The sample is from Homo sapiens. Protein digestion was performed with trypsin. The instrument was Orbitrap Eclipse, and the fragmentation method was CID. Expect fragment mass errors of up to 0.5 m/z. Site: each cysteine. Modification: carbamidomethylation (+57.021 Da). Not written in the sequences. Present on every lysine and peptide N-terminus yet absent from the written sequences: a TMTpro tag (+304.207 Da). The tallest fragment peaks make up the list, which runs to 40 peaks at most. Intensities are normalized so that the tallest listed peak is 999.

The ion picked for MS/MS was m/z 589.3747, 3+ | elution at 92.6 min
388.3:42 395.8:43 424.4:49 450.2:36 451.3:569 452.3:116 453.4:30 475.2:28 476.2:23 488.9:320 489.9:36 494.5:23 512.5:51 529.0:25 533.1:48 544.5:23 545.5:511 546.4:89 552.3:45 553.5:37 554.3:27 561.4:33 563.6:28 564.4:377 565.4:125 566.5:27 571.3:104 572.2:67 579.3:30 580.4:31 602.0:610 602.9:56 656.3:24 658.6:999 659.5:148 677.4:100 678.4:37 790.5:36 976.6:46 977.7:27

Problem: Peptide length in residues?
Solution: The peptide is 10 residues long.

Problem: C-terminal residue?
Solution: Lysine [K].

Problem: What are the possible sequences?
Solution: FPQIGELILK, probability 0.99

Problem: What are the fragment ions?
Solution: 451.3: y1 | 564.4: y2 | 602.0: b8^2 | 658.6: b9^2 | 488.9: b6^2 or y6^2 | 545.5: b7^2 or y7^2 | 677.4: y3 or b3 | 565.4: y2 isotope

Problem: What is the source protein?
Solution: Pre-mRNA-splicing factor CWC22 homolog (CWC22, Q9HCG8), residues 226 to 235.

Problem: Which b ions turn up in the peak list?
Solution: b8 and b9.

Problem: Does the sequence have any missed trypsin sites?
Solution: Zero missed sites.

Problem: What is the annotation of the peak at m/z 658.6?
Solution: The signal at m/z 658.6 corresponds to b9^2, namely the first 9 residues (FPQIGELIL), charge 2+.